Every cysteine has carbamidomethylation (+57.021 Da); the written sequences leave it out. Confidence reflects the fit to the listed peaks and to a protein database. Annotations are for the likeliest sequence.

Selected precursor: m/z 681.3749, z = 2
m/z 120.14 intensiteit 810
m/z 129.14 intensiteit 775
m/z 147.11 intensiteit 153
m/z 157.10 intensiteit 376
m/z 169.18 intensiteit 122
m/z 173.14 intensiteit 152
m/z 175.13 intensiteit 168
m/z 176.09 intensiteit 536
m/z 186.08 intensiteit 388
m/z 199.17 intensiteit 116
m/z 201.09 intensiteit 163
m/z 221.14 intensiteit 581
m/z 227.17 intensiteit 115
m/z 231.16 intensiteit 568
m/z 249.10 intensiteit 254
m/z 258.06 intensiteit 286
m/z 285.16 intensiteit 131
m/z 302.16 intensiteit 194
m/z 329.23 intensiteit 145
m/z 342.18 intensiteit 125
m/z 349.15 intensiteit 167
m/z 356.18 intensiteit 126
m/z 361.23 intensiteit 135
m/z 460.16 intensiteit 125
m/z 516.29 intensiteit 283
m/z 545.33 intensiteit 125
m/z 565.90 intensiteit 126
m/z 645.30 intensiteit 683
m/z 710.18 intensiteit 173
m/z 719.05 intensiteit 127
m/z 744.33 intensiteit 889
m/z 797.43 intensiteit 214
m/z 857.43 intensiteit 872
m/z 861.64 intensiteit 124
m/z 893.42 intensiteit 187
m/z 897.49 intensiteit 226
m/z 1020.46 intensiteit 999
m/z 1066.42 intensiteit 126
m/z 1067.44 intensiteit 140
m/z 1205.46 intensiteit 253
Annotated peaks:
175.13	y1 +R
516.29	y4 +EVI
645.30	y5 +E
744.33	y6 +V
857.43	y7 +L
1020.46	y8 +Y
1205.46	y10 +GQ
157.10	b2 +GV
342.18	b4 +GQ
565.90	y9-H2O++
129.14	a2
186.08	a3
Leading candidate: GVGQYLVEEVIR (prob. 0.99)
Modifications: none
Calculated monoisotopic mass: 1360.7351 Da
Precursor error: +0.1 ppm
Backbone bonds with an ion: 7 of 11

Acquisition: The sample material stems from Salmonella phage SPN3US. Sample details: material: cells; medium: M9CA medium with glucose. Proteins were proteolysed with trypsin. Data were collected on Orbitrap Fusion Lumos. Low-resolution MS/MS; allow 0.5 m/z on fragment masses.